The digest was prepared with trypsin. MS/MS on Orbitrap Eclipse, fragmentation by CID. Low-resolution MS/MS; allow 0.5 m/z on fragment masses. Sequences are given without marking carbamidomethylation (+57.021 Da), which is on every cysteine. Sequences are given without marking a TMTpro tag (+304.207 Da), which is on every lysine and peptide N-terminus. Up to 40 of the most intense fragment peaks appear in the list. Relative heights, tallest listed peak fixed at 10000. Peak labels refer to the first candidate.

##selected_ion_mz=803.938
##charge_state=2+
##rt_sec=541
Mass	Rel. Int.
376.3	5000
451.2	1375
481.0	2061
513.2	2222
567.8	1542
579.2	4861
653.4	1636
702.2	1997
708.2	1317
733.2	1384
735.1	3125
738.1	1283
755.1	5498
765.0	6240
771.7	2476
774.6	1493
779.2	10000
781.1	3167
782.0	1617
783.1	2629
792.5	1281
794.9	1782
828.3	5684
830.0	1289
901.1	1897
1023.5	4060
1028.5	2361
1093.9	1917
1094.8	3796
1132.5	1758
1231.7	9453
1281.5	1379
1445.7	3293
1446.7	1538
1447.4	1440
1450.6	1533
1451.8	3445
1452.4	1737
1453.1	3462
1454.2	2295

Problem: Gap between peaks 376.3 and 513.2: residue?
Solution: gap=136.9; residue=histidine (H); residue mass=137.1

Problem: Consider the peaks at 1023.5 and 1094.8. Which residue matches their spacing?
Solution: The gap comes to 71.3. The residue that fits is alanine (A), residue mass 71.0.

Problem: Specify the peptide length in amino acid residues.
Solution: 10 residues long.

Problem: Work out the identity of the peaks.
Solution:
779.2: y5
1231.7: y9
828.3: b5
376.3: b1
579.2: y3
1023.5: y7
1094.8: y8
1028.5: b7
513.2: b2
794.9: precursor-H2O++
451.2: y1
708.2: y4

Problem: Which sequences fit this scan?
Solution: AHAEDAEGAK 0.99

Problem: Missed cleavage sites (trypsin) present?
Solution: It has none.

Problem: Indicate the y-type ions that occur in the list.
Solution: y1, y3, y4, y5, y7, y8 and y9.

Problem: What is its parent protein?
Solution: N-acetylglutamate synthase, mitochondrial (Nags, Q8R4H7), residues 54 to 63.

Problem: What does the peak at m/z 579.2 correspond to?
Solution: m/z 579.2 is due to y3, that is, the last 3 residues (GAK), charge 1+.